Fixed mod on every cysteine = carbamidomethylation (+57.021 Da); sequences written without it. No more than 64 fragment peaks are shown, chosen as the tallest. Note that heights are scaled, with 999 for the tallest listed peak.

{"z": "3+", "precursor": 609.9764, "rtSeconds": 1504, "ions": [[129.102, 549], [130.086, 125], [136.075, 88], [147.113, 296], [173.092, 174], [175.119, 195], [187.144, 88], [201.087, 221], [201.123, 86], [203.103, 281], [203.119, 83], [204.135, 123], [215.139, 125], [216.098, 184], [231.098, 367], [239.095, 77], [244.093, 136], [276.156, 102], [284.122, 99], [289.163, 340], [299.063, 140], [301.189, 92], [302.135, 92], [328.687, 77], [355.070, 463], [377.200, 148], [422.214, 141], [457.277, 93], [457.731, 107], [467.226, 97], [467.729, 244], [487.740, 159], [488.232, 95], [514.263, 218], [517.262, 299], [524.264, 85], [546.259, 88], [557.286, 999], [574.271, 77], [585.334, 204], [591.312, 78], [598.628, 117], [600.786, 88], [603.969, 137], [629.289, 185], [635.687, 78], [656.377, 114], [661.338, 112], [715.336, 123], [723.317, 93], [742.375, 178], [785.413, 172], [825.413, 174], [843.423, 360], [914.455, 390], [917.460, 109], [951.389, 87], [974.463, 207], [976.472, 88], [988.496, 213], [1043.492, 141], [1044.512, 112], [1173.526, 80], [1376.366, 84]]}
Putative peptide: KATVGQAEEATIDHTEK (very high, 99%)
Formula: C76H126N22O30; Calculated monoisotopic mass: 1826.9010 Da; Matched intensity: 39%; Bond coverage: 13 of 16; Organism: Mus musculus; Neutral mass: 1826.907 Da; Order not shown by the fragments: K1-T3, V4-G5
Identified fragments: 147.113 is y1, 276.156 is y2, 377.200 is y3, 514.263 is y4, 629.289 is y5, 742.375 is y6, 843.423 is y7, 422.214 is y7^2+, 1043.492 is y9, 301.189 is b3, 457.277 is b5, 585.334 is b6, 656.377 is b7, 328.687 is b7^2+, 785.413 is b8, 914.455 is b9, 457.731 is b9^2+, 129.102 is y1-H2O, 130.086 is y1-NH3, 825.413 is y7-H2O, 591.312 is b12-H2O^2+, 603.969 is precursor-H2O^3+, 284.122 is internal-EAT-H2O, 302.135 is internal-EAT, 467.226 is internal-TIDH

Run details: Organism(s): Mus musculus. Conditions of this sample: material: brain tryptic digest; dose: 100 ng peptide injected. The protein sample was treated with trypsin for digestion. How were the spectra acquired? On Q Exactive, using HCD.